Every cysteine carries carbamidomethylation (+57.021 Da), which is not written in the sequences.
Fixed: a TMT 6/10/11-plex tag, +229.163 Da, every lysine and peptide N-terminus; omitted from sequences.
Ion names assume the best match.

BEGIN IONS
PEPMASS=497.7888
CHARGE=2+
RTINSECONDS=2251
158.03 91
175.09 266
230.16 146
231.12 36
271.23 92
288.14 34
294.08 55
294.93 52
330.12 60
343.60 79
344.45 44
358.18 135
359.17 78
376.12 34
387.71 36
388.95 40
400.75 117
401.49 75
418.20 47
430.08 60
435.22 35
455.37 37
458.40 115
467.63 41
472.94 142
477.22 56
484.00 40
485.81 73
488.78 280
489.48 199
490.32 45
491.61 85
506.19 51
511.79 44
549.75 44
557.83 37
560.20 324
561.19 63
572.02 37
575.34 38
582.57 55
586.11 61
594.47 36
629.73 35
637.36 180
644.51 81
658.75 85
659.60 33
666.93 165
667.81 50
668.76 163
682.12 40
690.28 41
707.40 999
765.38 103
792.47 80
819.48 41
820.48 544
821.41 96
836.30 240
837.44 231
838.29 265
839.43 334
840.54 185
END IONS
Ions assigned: 175.09 (y1+), 288.14 (y2+), 637.36 (y5+), 358.18 (b2+), 707.40 (b5+), 820.48 (b6+), 158.03 (y1-NH3+), 271.23 (y2-NH3+), 792.47 (a6+), 488.78 (parent-H2O++), 821.41 (b6+ isotope)
Peptide call: AGMFAIR (high)
Mods: only the fixed ones
Molecular formula: C42[13C]4H76N11[15N]O10S
Calculated mass: 993.5633 Da
Mass error: -0.2 ppm
Matched intensity: 37%
Bond coverage: 3 of 6
Neutral mass: 993.563 Da
Specificity: one end was not made by the enzyme
Order taken from the database: A1-G2, M3-A5

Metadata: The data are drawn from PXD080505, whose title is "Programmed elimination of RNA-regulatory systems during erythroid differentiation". The study covers Homo sapiens and Mus musculus. The sample: material: sorted blood reticulocytes; method: TMT multiplexed, SPS-MS3 with FAIMS; fraction: BPRP fraction 12. The enzyme used for digestion was trypsin. Fragmentation = CID. MS2 resolution: low (0.5 m/z tolerance).